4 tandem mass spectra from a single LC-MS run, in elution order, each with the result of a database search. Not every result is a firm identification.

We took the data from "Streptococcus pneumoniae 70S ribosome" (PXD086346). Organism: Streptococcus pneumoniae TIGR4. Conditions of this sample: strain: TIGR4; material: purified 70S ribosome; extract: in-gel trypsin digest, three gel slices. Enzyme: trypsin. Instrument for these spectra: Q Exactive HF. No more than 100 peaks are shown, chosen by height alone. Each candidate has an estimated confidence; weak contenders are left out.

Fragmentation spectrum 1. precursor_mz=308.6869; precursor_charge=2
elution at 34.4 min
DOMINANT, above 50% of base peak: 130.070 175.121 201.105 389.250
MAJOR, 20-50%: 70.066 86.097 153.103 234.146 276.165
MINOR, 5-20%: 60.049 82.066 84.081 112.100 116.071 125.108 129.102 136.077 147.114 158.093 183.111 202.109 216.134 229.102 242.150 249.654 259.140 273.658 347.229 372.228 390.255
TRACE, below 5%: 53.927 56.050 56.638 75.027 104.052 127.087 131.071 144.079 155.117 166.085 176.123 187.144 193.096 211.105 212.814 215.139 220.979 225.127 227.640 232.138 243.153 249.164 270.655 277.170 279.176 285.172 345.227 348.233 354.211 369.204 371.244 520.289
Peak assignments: no ion series assigned
Suggested sequence: no confident match

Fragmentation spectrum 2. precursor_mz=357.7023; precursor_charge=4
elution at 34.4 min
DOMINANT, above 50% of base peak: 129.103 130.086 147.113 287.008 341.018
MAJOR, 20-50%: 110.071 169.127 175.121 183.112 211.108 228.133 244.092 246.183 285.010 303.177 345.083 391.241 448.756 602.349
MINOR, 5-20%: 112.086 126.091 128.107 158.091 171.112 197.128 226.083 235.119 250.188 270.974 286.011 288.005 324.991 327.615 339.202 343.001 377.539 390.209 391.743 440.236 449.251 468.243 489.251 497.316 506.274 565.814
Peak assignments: no ion series assigned
Suggested sequence: not identified

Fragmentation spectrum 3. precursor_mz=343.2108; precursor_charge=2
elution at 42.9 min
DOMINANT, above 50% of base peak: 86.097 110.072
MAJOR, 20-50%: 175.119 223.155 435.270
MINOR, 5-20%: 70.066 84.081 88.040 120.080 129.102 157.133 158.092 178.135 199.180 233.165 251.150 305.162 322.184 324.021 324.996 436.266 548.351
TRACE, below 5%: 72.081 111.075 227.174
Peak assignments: no ion series assigned
Suggested sequence: unassigned

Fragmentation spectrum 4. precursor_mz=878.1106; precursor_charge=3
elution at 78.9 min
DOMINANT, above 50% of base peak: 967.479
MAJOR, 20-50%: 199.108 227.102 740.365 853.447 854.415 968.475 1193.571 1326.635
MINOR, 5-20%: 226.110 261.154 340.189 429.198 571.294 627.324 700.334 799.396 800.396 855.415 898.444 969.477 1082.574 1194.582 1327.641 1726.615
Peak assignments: no ion series assigned
Suggested sequence: none found